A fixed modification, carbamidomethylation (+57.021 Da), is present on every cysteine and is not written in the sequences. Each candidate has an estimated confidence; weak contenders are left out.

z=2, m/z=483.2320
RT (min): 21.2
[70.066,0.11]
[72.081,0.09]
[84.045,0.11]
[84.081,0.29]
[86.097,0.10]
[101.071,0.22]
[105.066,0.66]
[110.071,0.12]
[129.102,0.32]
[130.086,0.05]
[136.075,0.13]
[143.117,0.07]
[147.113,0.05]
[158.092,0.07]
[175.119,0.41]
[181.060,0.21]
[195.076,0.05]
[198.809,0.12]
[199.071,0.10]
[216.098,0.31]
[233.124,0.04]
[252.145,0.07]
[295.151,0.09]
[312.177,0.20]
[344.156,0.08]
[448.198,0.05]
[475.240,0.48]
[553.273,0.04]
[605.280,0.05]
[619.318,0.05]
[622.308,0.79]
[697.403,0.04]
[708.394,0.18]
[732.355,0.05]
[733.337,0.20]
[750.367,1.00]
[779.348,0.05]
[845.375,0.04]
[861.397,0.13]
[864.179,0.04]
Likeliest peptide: SQQFYHR - 99%
Modified residues: none
Formula: C43H60N14O12
Calculated mass: 964.4515 Da
Cleavages seen: 5 of 6
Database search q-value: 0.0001
Protein: Alpha-1,4 glucan phosphorylase (A0A3Q0KNL7)
Peak assignments:
- immonium Q-NH3, 84.045
- immonium Q, 101.071
- immonium H, 110.071
- immonium Y, 136.075
- y1-NH3, 158.092
- y1, 175.119
- b2-NH3, 199.071
- b2, 216.098
- y2-NH3, 295.151
- y2, 312.177
- b3, 344.156
- FYH internal, 448.198
- y3, 475.240
- y4-NH3, 605.280
- y4, 622.308
- y5-NH3, 733.337
- y5, 750.367
- y6-NH3, 861.397

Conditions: Biological source: Schistosoma mansoni. The sample: material: esophageal fragment of adult worm; time: adult, 45 days after mouse infection. Peptides were generated by digestion with trypsin. Spectrometer: Q Exactive HF.